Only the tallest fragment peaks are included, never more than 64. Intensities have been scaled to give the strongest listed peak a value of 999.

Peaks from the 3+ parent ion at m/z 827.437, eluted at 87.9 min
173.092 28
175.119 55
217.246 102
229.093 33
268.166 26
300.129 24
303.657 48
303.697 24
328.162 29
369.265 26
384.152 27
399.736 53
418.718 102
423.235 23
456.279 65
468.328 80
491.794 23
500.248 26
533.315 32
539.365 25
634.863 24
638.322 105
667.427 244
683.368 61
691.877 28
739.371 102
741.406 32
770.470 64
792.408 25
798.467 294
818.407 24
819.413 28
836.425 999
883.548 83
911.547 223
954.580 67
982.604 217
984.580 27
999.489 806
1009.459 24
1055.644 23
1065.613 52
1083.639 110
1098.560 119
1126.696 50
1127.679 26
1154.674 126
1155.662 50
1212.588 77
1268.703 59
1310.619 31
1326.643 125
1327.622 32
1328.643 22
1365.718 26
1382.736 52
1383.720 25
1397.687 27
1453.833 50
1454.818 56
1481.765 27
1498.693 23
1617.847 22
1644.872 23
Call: RVLVAQMLATANNVYPTSQTFR [0.99]
Modifications: none
Intensity explained: 86%
Bonds covered: 17 of 21
Neutral mass: 2479.289 Da
Residues the ladder does not order: R1-L3, S18-Q19, T20-F21
Explained peaks:
173.092 28 internal AT
175.119 55 y1
217.246 102 ?
229.093 33 internal NN
268.166 26 ?
300.129 24 internal ANN
303.657 48 ?
303.697 24 ?
328.162 29 internal NNV
369.265 26 b3
384.152 27 ?
399.736 53 b7 2+
418.718 102 y7 2+
423.235 23 y3
456.279 65 b8 2+
468.328 80 b4
491.794 23 b9 2+
500.248 26 y8 2+
533.315 32 b10-H2O 2+
539.365 25 b5
634.863 24 b12 2+
638.322 105 y5
667.427 244 b6
683.368 61 b13-NH3 2+
691.877 28 b13 2+
739.371 102 y6
741.406 32 b14 2+
770.470 64 a7
792.408 25 ?
798.467 294 b7
818.407 24 y7-H2O
819.413 28 y7-NH3
836.425 999 y7
883.548 83 a8
911.547 223 b8
954.580 67 ?
982.604 217 b9
984.580 27 ?
999.489 806 y8
1009.459 24 ?
1055.644 23 a10
1065.613 52 b10-H2O
1083.639 110 b10
1098.560 119 y9
1126.696 50 ?
1127.679 26 ?
1154.674 126 b11
1155.662 50 ?
1212.588 77 y10
1268.703 59 b12
1310.619 31 ?
1326.643 125 y11
1327.622 32 ?
1328.643 22 ?
1365.718 26 b13-NH3
1382.736 52 b13
1383.720 25 ?
1397.687 27 y12
1453.833 50 ?
1454.818 56 ?
1481.765 27 ?
1498.693 23 ?
1617.847 22 ?
1644.872 23 b15

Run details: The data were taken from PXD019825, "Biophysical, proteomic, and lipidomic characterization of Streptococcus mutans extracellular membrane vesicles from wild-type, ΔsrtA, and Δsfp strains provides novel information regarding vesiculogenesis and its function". The sample material stems from Streptococcus mutans serotype C. The sample: material: cytoplasmic membrane; medium: Terleckyj defined medium; genotype: wild type. Protease: trypsin. The spectra were recorded on Q Exactive HF.